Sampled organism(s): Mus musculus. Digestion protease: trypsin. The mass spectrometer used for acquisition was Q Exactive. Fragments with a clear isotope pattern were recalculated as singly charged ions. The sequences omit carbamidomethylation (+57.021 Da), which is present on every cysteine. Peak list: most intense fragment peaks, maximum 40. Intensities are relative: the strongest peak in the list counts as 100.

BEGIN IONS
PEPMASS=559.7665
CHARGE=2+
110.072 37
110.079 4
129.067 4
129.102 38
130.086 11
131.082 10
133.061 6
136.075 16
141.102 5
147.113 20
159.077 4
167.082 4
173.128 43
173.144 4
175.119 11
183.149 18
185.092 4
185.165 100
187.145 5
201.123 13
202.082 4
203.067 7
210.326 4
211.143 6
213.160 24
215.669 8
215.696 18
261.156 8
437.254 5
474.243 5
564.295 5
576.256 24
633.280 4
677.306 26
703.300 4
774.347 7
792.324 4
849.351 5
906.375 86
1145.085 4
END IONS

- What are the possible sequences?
  LVGGDTPCSGR (99%)

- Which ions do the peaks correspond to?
  a2 (185.17) | y9 (906.38) | y6 (677.31) | y5 (576.26) | b2 (213.16) | y1 (175.12) | y8 (849.35) | y7 (792.32)